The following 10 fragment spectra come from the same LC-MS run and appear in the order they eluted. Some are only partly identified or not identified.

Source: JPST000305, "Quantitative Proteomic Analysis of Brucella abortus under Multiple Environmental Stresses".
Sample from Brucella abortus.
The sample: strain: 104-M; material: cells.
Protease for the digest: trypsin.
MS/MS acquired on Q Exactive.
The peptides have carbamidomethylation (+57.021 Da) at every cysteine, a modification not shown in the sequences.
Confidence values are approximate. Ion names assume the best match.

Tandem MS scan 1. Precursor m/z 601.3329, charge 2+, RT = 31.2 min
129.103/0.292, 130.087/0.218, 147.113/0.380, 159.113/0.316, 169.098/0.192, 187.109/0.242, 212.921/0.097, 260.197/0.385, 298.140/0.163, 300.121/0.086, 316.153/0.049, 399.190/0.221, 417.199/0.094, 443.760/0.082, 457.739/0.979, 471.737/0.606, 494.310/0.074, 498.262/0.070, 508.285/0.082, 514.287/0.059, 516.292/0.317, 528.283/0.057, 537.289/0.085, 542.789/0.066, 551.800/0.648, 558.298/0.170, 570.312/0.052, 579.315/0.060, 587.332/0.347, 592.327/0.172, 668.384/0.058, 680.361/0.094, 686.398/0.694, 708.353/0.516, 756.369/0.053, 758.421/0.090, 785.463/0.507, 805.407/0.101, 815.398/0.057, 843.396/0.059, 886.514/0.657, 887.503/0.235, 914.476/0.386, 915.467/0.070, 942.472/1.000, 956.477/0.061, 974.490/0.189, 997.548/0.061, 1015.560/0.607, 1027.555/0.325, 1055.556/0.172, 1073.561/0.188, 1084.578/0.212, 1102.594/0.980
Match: none found

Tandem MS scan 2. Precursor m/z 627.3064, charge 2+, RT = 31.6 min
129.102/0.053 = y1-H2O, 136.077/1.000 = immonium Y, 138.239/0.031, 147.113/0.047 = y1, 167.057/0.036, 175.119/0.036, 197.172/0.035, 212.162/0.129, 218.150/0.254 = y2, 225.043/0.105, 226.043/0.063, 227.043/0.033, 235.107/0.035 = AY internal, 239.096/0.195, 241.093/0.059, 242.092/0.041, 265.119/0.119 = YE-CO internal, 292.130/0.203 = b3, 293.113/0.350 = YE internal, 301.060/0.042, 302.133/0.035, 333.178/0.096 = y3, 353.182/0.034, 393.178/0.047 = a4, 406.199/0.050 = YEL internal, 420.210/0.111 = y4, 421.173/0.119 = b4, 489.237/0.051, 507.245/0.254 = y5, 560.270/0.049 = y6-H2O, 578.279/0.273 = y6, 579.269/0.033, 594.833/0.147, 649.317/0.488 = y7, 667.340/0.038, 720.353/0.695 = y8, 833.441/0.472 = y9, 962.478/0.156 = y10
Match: GAYELAAASSDAK [confident, 99%]
Calculated mass: 1252.5935 Da; Termini: one end was not made by the enzyme

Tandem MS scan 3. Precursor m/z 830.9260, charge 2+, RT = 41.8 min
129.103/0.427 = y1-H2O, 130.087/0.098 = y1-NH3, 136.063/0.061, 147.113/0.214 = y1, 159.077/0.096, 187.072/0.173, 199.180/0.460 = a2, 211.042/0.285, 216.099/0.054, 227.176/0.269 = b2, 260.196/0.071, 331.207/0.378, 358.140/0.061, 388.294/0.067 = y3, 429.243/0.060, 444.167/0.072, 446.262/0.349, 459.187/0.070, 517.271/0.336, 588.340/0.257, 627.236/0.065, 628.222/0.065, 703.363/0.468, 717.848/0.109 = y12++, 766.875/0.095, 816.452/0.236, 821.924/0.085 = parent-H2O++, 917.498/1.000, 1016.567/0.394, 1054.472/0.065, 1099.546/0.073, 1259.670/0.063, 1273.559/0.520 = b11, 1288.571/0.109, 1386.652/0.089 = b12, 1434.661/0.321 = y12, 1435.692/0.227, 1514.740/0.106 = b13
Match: IISFTEQTSEDLKK + a sodium ion in place of a proton (+21.982 Da) (site open) [possible, 40%]

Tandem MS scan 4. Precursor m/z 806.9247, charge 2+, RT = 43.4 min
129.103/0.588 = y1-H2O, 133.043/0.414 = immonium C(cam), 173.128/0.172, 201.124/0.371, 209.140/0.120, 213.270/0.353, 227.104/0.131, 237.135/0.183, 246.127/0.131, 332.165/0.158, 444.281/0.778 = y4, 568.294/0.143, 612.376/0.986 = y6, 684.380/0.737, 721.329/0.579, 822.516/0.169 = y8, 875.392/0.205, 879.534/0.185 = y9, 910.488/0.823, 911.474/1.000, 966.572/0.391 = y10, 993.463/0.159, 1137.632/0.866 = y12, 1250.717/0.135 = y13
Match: TTCIGNSGPLPAPISK [probable, 90%]
Calculated mass: 1611.8290 Da; Termini: one end was not made by the enzyme

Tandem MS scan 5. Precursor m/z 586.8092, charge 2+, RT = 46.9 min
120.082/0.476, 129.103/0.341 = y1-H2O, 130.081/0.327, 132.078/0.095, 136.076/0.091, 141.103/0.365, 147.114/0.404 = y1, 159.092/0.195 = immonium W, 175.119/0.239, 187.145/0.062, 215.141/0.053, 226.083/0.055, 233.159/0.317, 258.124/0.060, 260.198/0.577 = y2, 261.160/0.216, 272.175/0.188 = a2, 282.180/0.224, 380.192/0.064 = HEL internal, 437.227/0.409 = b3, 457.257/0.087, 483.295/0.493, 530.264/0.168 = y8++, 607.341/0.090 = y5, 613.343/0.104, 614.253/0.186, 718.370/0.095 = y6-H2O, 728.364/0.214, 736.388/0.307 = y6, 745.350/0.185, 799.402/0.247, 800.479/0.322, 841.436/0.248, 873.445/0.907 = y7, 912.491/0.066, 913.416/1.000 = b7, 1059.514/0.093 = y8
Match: LWHELPDIK plus a sodium ion in place of a proton (+21.982 Da), site not determined [probable, 90%]

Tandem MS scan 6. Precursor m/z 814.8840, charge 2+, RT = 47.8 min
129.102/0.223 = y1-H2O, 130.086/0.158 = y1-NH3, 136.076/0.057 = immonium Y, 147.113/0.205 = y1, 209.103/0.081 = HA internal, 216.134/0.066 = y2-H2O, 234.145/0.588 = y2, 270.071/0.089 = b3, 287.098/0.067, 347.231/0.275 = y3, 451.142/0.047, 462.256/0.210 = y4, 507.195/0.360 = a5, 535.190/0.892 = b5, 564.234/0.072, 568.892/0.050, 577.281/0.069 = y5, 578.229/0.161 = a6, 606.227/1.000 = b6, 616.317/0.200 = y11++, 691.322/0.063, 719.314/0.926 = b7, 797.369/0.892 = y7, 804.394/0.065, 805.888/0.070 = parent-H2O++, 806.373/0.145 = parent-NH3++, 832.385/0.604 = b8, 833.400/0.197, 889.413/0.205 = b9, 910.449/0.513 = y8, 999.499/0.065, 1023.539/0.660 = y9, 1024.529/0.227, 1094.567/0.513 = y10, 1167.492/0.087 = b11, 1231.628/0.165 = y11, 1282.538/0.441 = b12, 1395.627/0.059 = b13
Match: DN[Ammonia-loss]GQHALIGYDDLSK [likely, 65%]; or DNGQ[Ammonia-loss]HALIGYDDLSK [unlikely, 10%]
The doubt is over which residue is modified.

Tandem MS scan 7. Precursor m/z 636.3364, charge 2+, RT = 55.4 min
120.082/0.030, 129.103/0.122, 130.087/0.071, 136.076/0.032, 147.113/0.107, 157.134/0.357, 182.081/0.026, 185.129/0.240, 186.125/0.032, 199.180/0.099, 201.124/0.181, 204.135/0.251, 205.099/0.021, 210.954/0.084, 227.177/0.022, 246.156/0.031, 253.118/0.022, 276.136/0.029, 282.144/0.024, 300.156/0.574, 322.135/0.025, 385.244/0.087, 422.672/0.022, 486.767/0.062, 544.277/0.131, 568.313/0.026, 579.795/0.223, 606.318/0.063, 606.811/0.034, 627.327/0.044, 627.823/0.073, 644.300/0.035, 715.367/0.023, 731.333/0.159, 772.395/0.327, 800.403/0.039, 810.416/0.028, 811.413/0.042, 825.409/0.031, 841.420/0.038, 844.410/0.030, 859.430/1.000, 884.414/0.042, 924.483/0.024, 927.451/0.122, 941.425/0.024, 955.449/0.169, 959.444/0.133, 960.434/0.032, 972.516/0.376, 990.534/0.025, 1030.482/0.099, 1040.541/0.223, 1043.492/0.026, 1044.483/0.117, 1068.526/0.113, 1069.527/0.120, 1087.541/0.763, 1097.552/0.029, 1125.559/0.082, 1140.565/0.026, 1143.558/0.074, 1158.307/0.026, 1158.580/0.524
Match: no reliable match

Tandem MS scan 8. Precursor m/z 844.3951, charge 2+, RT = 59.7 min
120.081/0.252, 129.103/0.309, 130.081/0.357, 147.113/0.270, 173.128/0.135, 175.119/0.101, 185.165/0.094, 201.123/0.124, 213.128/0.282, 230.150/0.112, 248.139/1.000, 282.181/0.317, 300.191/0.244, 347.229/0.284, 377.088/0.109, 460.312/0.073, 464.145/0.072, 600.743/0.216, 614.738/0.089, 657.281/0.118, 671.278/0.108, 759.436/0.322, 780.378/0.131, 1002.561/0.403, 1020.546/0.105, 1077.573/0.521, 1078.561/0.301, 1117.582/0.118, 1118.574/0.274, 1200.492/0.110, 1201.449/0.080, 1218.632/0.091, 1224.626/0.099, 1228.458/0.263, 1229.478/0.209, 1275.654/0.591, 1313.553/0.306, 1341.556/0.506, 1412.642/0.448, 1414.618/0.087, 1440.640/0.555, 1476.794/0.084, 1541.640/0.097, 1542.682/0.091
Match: no reliable match

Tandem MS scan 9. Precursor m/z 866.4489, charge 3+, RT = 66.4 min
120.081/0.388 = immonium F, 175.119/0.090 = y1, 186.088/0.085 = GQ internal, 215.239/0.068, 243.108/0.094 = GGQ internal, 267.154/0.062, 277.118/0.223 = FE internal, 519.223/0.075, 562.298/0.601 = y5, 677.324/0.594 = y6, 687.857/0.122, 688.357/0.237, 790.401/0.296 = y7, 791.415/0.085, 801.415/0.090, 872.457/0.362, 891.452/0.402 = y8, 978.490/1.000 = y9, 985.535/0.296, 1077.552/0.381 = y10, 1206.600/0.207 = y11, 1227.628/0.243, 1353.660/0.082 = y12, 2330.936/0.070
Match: VPISM[Oxidation]TTAALGGQFEVSTLDGTQTR with an M+1 precursor [probable, 90%]
Calculated mass: 2595.2850 Da

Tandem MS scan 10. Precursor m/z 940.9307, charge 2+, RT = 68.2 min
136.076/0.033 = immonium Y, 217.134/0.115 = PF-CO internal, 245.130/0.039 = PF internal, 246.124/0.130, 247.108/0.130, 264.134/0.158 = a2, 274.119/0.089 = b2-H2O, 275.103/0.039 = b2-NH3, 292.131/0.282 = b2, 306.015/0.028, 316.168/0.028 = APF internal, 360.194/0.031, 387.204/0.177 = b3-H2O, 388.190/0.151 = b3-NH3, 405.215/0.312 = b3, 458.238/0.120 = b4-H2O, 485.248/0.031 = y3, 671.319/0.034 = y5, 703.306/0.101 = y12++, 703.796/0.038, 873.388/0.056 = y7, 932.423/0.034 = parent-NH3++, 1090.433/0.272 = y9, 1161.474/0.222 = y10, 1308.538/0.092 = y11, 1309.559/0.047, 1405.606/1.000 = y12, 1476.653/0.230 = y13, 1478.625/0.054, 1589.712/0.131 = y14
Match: QYLAPFAGCAMGEYFR [confident, 99%]
Calculated mass: 1879.8386 Da; Termini: one end was not made by the enzyme